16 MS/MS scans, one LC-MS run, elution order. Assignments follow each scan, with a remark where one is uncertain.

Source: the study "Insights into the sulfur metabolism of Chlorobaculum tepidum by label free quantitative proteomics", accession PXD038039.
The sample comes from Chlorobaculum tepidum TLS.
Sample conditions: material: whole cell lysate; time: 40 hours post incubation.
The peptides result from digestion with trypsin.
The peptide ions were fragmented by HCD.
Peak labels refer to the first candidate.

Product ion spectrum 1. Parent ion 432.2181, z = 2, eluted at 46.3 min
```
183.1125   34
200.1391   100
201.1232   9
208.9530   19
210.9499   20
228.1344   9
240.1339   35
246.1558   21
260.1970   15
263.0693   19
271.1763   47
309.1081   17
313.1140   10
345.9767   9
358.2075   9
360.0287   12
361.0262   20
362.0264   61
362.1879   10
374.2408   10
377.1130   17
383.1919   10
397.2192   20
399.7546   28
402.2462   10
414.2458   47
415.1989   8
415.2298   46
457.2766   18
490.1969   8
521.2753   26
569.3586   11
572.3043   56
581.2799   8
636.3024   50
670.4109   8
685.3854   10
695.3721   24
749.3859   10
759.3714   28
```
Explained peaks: 260.20 y2 | 374.24 y3 | 521.28 y4 | 636.30 y5 | 749.39 y6 | 228.13 b2 | 490.20 b4 | 457.28 y4-CH4SO | 572.30 y5-CH4SO | 685.39 y6-CH4SO | 200.14 a2 | 377.11 int DM[+15.9949]N
Proposed sequence: NLDM[+15.9949]NLK (prob. 0.99)
Calculated monoisotopic mass: 862.4219 Da | Mass error: -0.2 ppm | Share of listed intensity explained: 35% | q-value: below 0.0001 | Species: Chlorobaculum tepidum

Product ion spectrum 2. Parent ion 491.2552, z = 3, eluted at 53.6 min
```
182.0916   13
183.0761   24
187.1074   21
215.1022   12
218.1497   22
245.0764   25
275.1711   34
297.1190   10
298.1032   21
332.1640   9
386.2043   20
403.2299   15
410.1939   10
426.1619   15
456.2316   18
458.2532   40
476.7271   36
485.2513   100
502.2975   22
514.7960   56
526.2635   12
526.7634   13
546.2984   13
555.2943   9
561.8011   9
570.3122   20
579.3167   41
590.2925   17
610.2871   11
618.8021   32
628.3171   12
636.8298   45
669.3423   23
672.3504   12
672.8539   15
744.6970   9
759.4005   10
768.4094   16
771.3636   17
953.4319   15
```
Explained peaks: 218.15 y2 | 275.17 y3 | 403.23 y4 | 502.30 y5 | 759.40 y7 | 458.25 y8^2+ | 514.80 y9^2+ | 579.32 y10^2+ | 636.83 y11^2+ | 672.35 y12^2+ | 386.20 y4-NH3 | 570.31 y10-H2O^2+ | 628.32 y11-NH3^2+ | 182.09 b2-H2O | 183.08 b2-NH3 | 297.12 b3-H2O | 298.10 b3-NH3 | 426.16 b4-H2O | 953.43 b8-NH3 | 476.73 b8-H2O^2+ | 526.26 b9-H2O^2+ | 590.29 b10-H2O^2+ | 618.80 b11-H2O^2+ | 485.25 precursor-H2O^3+ | 245.08 int DE | 526.76 b9-H2O^2+ isotope | 672.85 y12^2+ isotope
Proposed sequence: QADEIRQEVQGAK (prob. 0.99)
Calculated monoisotopic mass: 1470.7427 Da | Mass error: +0.7 ppm | Share of listed intensity explained: 80% | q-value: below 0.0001 | Species: Chlorobaculum tepidum

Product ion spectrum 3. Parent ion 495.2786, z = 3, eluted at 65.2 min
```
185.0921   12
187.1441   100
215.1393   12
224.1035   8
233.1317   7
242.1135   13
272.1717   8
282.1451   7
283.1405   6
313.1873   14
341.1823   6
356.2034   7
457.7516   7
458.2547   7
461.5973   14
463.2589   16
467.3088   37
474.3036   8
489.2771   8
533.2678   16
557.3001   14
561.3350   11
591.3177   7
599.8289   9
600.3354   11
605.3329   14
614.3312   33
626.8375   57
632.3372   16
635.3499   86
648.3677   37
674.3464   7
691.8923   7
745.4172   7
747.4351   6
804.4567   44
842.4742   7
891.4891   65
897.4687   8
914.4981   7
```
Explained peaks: 272.17 y2 | 914.50 y9 | 457.75 y9^2+ | 599.83 y11^2+ | 635.35 y12^2+ | 691.89 y13^2+ | 461.60 y13^3+ | 215.14 b2 | 897.47 y9-NH3 | 591.32 y11-NH3^2+ | 626.84 y12-NH3^2+ | 187.14 a2 | 489.28 precursor-H2O^3+ | 313.19 int IAQ | 356.20 int AQR | 458.25 int RPFG | 600.34 y11^2+ isotope
Proposed sequence: TIAQRPFGGAGRPR (prob. 0.90)
Calculated monoisotopic mass: 1482.8168 Da | Mass error: -1.9 ppm | Share of listed intensity explained: 48% | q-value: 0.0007 | Species: Chlorobaculum tepidum

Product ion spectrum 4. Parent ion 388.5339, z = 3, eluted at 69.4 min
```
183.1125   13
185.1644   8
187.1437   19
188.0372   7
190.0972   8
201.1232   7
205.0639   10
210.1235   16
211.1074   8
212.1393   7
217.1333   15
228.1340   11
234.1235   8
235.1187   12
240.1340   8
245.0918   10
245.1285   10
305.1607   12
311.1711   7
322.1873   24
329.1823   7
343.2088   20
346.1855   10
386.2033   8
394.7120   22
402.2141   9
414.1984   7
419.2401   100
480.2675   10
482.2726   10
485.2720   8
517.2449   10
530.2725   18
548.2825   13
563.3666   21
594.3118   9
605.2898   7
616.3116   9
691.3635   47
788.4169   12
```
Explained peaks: 322.19 y2 | 419.24 y3 | 210.12 y3^2+ | 548.28 y4 | 517.24 b5 | 616.31 b6 | 305.16 y2-NH3 | 402.21 y3-NH3 | 530.27 y4-H2O | 311.17 int KEA-H2O | 329.18 int KEA | 386.20 int KEAG
Proposed sequence: MKEAGVEPFR (prob. 0.90)
Calculated monoisotopic mass: 1162.5805 Da | Mass error: -0.5 ppm | Share of listed intensity explained: 40% | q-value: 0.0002 | Species: Chlorobaculum tepidum
Apparently also in the isolation window: LNFPPNHPAR, 3+, precursor 388.21. Ions: 228.13 b2 | 343.21 y3 | 480.27 y4 | 594.31 y5 | 691.36 y6 | 788.42 y7

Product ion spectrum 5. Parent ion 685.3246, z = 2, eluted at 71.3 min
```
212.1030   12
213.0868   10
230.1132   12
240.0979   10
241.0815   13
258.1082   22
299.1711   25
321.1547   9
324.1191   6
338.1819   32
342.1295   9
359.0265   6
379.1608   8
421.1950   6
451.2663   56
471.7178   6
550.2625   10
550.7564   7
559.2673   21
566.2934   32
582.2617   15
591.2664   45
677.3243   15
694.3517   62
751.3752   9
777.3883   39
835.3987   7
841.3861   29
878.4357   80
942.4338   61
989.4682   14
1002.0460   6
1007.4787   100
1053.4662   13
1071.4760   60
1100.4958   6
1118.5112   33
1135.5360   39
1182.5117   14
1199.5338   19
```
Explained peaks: 338.18 y2 | 451.27 y3 | 566.29 y4 | 694.35 y5 | 841.39 y6 | 421.20 y6^2+ | 942.43 y7 | 471.72 y7^2+ | 1071.48 y8 | 1199.53 y9 | 299.17 b3 | 321.15 y2-NH3 | 677.32 y5-NH3 | 777.39 y6-CH4SO | 878.44 y7-CH4SO | 1007.48 y8-CH4SO | 1053.47 y8-H2O | 1135.54 y9-CH4SO | 1182.51 y9-NH3 | 591.27 y9-H2O^2+ | 230.11 int QE-CO | 240.10 int QE-H2O | 258.11 int QE
Proposed sequence: GIQETM[+15.9949]QDLYR (prob. 0.99)
Calculated monoisotopic mass: 1368.6344 Da | Mass error: +0.2 ppm | Share of listed intensity explained: 80% | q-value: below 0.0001 | Species: Chlorobaculum tepidum

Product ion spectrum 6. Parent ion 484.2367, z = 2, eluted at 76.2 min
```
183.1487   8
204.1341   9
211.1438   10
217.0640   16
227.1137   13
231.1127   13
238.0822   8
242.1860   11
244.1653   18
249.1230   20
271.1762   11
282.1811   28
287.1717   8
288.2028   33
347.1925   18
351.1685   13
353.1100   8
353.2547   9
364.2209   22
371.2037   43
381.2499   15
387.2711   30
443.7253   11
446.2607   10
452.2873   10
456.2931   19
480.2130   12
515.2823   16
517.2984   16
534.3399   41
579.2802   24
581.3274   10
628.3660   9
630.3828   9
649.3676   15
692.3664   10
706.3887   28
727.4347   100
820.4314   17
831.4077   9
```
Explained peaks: 288.20 y2 | 387.27 y3 | 534.34 y4 | 649.37 y5 | 706.39 y6 | 820.43 y7 | 271.18 y2-NH3
Proposed sequence: M[+15.9949]NGDFVIR (prob. 0.99)
Calculated monoisotopic mass: 966.4593 Da | Mass error: -0.5 ppm | Share of listed intensity explained: 24% | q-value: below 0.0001 | Species: Chlorobaculum tepidum

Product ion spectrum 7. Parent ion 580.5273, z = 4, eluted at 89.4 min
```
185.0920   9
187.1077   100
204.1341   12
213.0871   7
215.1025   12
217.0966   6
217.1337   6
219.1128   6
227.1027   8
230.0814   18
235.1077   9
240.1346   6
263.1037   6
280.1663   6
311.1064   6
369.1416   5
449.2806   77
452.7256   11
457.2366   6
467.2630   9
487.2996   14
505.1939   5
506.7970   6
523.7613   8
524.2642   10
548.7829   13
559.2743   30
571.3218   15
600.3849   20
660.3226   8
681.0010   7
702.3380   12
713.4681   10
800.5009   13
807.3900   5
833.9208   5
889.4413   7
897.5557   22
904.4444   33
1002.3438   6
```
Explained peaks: 204.13 y2 | 559.27 y5 | 660.32 y6 | 807.39 y7 | 904.44 y8 | 452.73 y8^2+ | 833.92 y14^2+ | 702.34 y17^3+ | 215.10 b2 | 889.44 y15-NH3^2+ | 187.11 a2 | 227.10 int PE | 311.11 int YM[+15.9949]
Proposed sequence: DVYM[+15.9949]QTFKEEKPFTPEEGK (prob. 0.90)
Calculated monoisotopic mass: 2318.0777 Da | Mass error: +1.0 ppm | Share of listed intensity explained: 44% | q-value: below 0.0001 | Species: Chlorobaculum tepidum

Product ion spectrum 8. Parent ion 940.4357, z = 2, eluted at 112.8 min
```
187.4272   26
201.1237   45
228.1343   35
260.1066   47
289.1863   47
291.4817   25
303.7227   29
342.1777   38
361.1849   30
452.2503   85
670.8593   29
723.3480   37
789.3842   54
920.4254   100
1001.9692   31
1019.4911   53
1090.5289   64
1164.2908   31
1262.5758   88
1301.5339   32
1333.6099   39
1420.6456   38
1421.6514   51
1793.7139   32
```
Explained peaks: 361.18 y3 | 789.38 y9 | 920.43 y10 | 1019.49 y11 | 1090.53 y12 | 1262.58 y14 | 1333.61 y15 | 1420.65 y16 | 201.12 b2 | 260.11 int MQ | 1421.65 y16 isotope
Proposed sequence: SIMQSAGDAVMGSAAAAGER (prob. 0.90)
Calculated monoisotopic mass: 1878.8564 Da | Mass error: +0.2 ppm | Share of listed intensity explained: 56% | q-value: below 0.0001 | Species: Chlorobaculum tepidum

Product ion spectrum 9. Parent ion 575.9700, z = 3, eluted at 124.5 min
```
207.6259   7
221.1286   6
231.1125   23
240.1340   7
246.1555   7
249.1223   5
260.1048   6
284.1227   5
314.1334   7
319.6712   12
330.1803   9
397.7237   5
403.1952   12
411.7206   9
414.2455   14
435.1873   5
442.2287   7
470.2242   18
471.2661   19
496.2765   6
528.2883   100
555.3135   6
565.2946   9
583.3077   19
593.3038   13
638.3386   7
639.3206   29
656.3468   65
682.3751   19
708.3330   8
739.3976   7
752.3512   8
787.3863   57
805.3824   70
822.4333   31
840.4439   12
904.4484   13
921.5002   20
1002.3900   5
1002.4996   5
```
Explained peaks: 246.16 y2 | 414.25 y4 | 207.63 y4^2+ | 471.27 y5 | 528.29 y6 | 656.35 y7 | 787.39 y8 | 314.13 b3 | 470.22 b5 | 583.31 b6 | 682.38 b7 | 739.40 b8 | 840.44 b9 | 639.32 y7-NH3 | 565.29 b6-H2O | 822.43 b9-H2O | 921.50 b10-H2O | 442.23 a5 | 555.31 a6 | 240.13 int PAA | 260.10 int MQ | 284.12 int PEG | 496.28 int PEGVL
Proposed sequence: SPEGVLVGTVMQGGPAAR (prob. 0.99)
Calculated monoisotopic mass: 1724.8880 Da | Mass error: +0.1 ppm | Share of listed intensity explained: 69% | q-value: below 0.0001 | Species: Chlorobaculum tepidum
Apparently also in the isolation window: FTVPDFVGDR, 2+, precursor 576.79. Ions: 249.12 b2 | 593.30 y5 | 708.33 y6 | 805.38 y7 | 904.45 y8

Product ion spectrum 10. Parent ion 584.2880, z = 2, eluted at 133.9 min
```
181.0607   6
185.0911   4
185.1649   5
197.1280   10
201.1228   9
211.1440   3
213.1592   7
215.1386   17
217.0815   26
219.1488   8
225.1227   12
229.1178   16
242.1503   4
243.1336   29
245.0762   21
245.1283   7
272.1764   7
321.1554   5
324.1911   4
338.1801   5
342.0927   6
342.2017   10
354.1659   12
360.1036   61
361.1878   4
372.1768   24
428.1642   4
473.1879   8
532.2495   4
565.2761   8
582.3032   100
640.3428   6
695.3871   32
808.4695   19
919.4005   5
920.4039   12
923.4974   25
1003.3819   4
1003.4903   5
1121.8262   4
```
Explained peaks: 338.18 y2 | 582.30 y4 | 695.39 y5 | 808.47 y6 | 923.50 y7 | 245.08 b2 | 360.10 b3 | 473.19 b4 | 321.16 y2-NH3 | 565.28 y4-NH3 | 342.09 b3-H2O | 217.08 a2 | 201.12 int DL-CO | 211.14 int LP | 229.12 int DL | 245.13 int PF | 342.20 int DLL
Proposed sequence: DEDLLPFYR (prob. 0.99)
Calculated monoisotopic mass: 1166.5608 Da | Mass error: +0.6 ppm | Share of listed intensity explained: 65% | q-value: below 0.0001 | Species: Chlorobaculum tepidum

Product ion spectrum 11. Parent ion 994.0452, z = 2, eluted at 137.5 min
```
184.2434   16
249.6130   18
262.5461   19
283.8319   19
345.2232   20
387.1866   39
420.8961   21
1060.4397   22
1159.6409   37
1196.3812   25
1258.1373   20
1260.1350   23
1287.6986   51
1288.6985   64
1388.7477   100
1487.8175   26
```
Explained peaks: 345.22 y3 | 1159.64 y11 | 1287.70 y13 | 1388.75 y14 | 1487.82 y15 | 387.19 b4 | 1288.70 y13 isotope
Proposed sequence: LDSALVTGAGSNQTTLLGLR (prob. 0.90)
Calculated monoisotopic mass: 1986.0746 Da | Mass error: +0.6 ppm | Share of listed intensity explained: 65% | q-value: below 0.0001 | Species: Chlorobaculum tepidum

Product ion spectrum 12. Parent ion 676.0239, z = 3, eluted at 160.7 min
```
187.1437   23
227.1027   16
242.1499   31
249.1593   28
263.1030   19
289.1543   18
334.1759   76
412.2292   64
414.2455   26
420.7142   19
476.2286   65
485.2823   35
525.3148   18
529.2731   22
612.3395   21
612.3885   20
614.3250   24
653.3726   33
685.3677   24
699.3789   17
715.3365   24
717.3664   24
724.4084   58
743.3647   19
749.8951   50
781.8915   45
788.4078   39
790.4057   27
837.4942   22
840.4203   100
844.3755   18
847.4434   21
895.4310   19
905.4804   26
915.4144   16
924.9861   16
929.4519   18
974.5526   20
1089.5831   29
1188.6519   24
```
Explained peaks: 476.23 y4 | 717.37 y6 | 788.41 y7 | 790.41 y14^2+ | 334.18 b3 | 412.23 y4-CH4SO | 525.31 y5-CH4SO | 653.37 y6-CH4SO | 724.41 y7-CH4SO | 837.49 y8-CH4SO | 974.55 y9-CH4SO | 1089.58 y10-CH4SO | 1188.65 y11-CH4SO | 781.89 y14-NH3^2+ | 685.37 b6-H2O
Proposed sequence: LGYLQQAVDHLAQLPGM[+15.9949]R (prob. 0.90)
Calculated monoisotopic mass: 2025.0466 Da | Mass error: +1.6 ppm | Share of listed intensity explained: 47% | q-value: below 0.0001 | Species: Chlorobaculum tepidum

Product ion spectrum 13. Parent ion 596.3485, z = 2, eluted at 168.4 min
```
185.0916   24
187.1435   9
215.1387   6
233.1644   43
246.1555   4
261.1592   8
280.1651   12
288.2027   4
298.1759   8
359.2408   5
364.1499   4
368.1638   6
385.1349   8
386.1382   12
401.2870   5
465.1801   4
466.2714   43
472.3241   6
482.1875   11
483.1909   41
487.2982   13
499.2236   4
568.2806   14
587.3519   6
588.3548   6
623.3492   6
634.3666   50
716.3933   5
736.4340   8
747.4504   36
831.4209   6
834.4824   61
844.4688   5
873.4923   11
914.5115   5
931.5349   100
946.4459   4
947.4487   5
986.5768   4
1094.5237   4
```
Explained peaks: 246.16 y2 | 359.24 y3 | 487.30 y4 | 634.37 y5 | 747.45 y6 | 834.48 y7 | 931.53 y8 | 466.27 y8^2+ | 261.16 b2 | 914.51 y8-NH3 | 233.16 a2 | 185.09 int PS | 280.17 int PSI-H2O | 298.18 int PSI
Proposed sequence: LFPSIFQLAR (prob. 0.99)
Calculated monoisotopic mass: 1190.6812 Da | Mass error: +1.1 ppm | Share of listed intensity explained: 67% | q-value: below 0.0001 | Species: Chlorobaculum tepidum

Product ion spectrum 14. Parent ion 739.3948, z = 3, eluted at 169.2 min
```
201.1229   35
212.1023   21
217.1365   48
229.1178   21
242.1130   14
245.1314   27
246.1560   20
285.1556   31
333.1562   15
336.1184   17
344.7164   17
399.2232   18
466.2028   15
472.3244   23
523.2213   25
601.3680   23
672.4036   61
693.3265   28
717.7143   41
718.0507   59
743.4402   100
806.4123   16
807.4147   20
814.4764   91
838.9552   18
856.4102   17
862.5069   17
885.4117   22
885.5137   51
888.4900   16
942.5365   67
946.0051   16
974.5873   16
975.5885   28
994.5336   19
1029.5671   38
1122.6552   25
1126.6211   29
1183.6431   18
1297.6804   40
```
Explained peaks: 246.16 y2 | 472.32 y4 | 601.37 y5 | 672.40 y6 | 743.44 y7 | 814.48 y8 | 885.51 y9 | 942.54 y10 | 1029.57 y11 | 1126.62 y12 | 1183.64 y13 | 1297.68 y15 | 245.13 b2 | 523.22 b4 | 693.33 b6 | 806.41 b7 | 217.14 a2 | 212.10 int GGP | 242.11 int GPS | 285.16 int IGGG | 399.22 int DVAI
Proposed sequence: MLYDVAIIGGGPSGAAAAEILAR (prob. 0.99)
Calculated monoisotopic mass: 2215.1671 Da | Mass error: -2.0 ppm | Share of listed intensity explained: 64% | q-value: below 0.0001 | Species: Chlorobaculum tepidum

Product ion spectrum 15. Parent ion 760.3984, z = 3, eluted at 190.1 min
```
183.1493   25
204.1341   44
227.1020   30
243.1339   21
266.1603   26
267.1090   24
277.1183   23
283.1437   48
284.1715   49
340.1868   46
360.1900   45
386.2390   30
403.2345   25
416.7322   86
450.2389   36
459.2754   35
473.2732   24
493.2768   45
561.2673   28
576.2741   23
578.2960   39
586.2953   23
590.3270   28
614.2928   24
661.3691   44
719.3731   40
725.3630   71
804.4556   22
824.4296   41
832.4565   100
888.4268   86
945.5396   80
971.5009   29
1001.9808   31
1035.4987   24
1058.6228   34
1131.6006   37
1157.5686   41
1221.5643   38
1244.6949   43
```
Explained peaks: 204.13 y2 | 450.24 y4 | 578.30 y5 | 725.36 y6 | 888.43 y7 | 1035.50 y8 | 1221.56 y10 | 340.19 b3 | 832.46 b7 | 416.73 b7^2+ | 945.54 b8 | 473.27 b8^2+ | 1058.62 b9 | 1244.69 b11 | 386.24 y4-CH4SO | 561.27 y5-NH3 | 661.37 y6-CH4SO | 824.43 y7-CH4SO | 971.50 y8-CH4SO | 1157.57 y10-CH4SO | 183.15 a2 | 804.46 a7 | 227.10 int PE | 243.13 int EL | 267.11 int HE | 277.12 int EF | 493.28 int ELIH | 590.33 int PELIH | 719.37 int PELIHE
Proposed sequence: LPELIHELIGEFYFQM[+15.9949]VGK (prob. 0.99)
Calculated monoisotopic mass: 2278.1708 Da | Mass error: +1.1 ppm | Share of listed intensity explained: 77% | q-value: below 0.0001 | Species: Chlorobaculum tepidum

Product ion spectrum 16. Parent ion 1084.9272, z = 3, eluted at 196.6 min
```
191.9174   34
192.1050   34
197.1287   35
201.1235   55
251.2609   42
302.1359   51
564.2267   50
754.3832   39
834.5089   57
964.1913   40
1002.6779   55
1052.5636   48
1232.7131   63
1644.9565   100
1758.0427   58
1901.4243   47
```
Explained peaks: 834.51 y7 | 1232.71 y11 | 1644.96 y15 | 1758.04 y16 | 302.14 b3 | 564.23 b5 | 201.12 int IS
Proposed sequence: TAEFDILYGEGISVLGELIDLAVEFGIIKK (prob. 0.60) / something else (prob. 0.40)